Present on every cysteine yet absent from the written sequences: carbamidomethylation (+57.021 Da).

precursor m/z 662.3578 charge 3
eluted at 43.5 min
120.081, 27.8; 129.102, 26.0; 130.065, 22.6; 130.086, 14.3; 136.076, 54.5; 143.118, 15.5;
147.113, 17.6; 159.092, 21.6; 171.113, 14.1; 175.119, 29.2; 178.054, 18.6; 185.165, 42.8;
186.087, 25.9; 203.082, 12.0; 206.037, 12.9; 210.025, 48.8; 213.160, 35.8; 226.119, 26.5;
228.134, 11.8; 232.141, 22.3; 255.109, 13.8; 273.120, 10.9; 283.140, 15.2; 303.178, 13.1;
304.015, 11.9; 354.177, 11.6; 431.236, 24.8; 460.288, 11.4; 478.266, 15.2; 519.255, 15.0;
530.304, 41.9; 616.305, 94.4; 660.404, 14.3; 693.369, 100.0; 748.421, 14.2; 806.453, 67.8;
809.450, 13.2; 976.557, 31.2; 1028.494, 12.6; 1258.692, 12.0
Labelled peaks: {"y1 +R": 175.119, "y2 +Q": 303.178, "y3 +Q": 431.236, "y4 +V": 530.304, "y5 +Y": 693.369, "y6 +L": 806.453, "y8 +GL": 976.557, "y11 +GPQ": 1258.692, "b2 +GQ": 186.087, "b3 +S": 273.120, "b3-H2O": 255.109, "b4-H2O": 354.177, "internal GL-CO": 143.118, "internal GL": 171.113, "internal PQ": 226.119, "internal VQ": 228.134, "internal GPQ": 283.140, "internal YVQQ": 519.255, "imm. Y": 136.076}
Shortlist: {"GQSVQQVGPQGLLYVQQR": 0.99}
Molecular formula: C86H141N27O27; Monoisotopic mass: 1984.0490 Da; Share of listed intensity explained: 51%; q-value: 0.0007; From protein: Protein N-terminal asparagine amidohydrolase (NTAN1, Q96AB6); Protein positions: 35-52; Taxon: Homo sapiens; Neutral mass: 1984.052 Da; Order taken from the database: G1-Q2, V4-V7, G8-Q10, G11-L12

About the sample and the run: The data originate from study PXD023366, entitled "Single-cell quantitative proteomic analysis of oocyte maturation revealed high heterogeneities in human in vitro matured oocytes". This one is from Homo sapiens. Conditions of this sample: material: oocyte (single cell); time: metaphase II; treatment: in vivo maturation. Digestion: trypsin. Mass spectrometer: Q Exactive HF. Fragmentation method: HCD.